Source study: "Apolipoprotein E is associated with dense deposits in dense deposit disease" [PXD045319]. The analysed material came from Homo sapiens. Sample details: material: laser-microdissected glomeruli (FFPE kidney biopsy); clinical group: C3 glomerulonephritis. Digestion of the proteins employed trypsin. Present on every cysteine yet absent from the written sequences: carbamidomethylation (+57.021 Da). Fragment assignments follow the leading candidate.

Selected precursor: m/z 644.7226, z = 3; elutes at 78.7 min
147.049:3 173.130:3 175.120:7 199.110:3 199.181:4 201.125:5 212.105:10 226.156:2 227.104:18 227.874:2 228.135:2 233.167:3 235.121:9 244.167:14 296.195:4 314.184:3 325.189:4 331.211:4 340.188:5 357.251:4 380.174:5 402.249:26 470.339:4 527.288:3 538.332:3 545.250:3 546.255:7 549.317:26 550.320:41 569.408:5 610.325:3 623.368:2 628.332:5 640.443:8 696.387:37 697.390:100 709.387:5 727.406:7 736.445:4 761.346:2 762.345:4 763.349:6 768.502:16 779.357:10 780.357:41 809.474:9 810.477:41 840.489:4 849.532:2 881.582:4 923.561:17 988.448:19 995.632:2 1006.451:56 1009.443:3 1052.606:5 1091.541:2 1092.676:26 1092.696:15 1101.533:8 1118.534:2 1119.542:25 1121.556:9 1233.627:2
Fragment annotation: a2 173.130, b2 201.125, y2-18 226.156, y2 244.167, b3-18 296.195, y3 357.251, y4 470.339, y10-17^2 538.332, y5 569.408, b7-18 610.325, b7 628.332, y6 640.443, b8-18 709.387, b8 727.406, y7 768.502, b9 840.489, y8 881.582, y9 995.632, y10 1092.676
Leading candidate: VTIAQ(+0.98)GGVLPNIQAVLLPK, highly likely, 95%
Modified residues: deamidation on Q5
Molecular formula: C89H154N22O25
Theoretical neutral mass: 1931.1455 Da
Bond coverage: 12 of 18
Observed mass: 1931.146 Da